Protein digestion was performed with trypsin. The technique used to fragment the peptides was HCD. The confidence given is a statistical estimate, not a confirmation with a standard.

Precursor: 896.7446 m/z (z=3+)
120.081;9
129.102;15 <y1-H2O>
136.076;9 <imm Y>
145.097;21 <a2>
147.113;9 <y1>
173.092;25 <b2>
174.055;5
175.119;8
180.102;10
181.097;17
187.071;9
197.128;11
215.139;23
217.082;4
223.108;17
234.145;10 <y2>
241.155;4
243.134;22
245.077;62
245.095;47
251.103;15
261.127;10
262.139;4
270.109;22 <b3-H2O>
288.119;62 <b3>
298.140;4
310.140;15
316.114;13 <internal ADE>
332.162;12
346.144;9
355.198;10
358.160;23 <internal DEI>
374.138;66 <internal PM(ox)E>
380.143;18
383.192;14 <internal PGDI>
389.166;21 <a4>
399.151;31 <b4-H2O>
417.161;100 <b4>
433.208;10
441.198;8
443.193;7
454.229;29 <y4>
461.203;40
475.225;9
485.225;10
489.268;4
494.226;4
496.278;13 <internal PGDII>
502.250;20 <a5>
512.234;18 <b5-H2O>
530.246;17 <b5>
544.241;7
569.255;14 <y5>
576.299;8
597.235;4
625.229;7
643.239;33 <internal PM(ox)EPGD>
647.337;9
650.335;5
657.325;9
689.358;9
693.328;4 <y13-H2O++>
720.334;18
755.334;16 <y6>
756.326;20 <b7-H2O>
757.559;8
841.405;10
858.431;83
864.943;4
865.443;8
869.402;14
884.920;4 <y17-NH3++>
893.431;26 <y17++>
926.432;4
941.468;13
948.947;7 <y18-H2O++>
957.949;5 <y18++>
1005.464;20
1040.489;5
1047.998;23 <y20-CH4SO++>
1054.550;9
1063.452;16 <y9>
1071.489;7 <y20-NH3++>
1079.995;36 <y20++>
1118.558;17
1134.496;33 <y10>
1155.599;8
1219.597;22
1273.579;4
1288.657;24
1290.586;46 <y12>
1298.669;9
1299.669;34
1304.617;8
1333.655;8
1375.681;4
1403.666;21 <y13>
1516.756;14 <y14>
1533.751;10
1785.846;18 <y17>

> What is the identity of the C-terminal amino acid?
The residue is lysine (K).

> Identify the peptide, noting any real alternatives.
TADEIPM(ox)EPGDIIGVAGNHWDGYSK
Assignment confidence: 99%
Could also be: none
Likely also present: IM(ox)ASSPDMDLATVSALR/2 at m/z 897.44, with y1 175.119, b2 261.127, b3 332.162, y12 1288.657, y13 1375.681, y15 1533.751